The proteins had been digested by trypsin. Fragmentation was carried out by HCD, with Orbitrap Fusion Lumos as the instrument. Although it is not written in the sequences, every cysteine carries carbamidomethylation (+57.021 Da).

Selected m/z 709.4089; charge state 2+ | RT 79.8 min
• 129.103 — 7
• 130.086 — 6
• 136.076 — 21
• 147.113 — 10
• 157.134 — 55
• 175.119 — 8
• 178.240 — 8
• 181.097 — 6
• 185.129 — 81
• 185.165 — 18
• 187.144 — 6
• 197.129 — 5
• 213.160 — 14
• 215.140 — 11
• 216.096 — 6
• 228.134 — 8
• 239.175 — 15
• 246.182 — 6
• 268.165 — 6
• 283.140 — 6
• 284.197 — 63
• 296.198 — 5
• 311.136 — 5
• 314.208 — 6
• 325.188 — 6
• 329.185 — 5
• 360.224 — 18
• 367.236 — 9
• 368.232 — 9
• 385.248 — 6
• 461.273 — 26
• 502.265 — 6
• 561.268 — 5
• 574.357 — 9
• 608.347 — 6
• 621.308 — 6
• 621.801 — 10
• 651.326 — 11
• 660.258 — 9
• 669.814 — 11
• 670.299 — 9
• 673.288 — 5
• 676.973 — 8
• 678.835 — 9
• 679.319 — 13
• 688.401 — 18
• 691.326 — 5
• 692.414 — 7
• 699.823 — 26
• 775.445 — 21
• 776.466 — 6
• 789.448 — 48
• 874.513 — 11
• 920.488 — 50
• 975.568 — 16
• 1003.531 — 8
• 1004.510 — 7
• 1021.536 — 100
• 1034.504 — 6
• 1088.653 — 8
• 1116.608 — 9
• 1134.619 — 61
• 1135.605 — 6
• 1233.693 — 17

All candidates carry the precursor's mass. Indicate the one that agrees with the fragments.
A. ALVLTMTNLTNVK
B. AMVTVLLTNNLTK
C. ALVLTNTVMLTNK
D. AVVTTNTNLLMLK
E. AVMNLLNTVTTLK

A (ALVLTMTNLTNVK). The matched b and y ions number 13 for A, 2 for B, 7 for C, 1 for D and 2 for E.

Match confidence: 99%
Fragment annotation: 129.103 y1-H2O; 130.086 y1-NH3; 147.113 y1; 157.134 a2; 185.129 b2; 185.165 internal-LV-CO; 187.144 internal-LT-CO; 197.129 internal-LT-H2O; 213.160 internal-LV; 215.140 internal-LT; 216.096 internal-TN; 228.134 internal-NL; 246.182 y2; 284.197 b3; 296.198 internal-VLT-H2O; 314.208 internal-VLT; 329.185 internal-TNL; 360.224 y3; 461.273 y4; 502.265 y9-H2O^2+; 574.357 y5; 608.347 y11-H2O^2+; 688.401 y6; 789.448 y7; 920.488 y8; 1003.531 y9-H2O; 1004.510 y9-NH3; 1021.536 y9; 1116.608 y10-H2O; 1134.619 y10; 1233.693 y11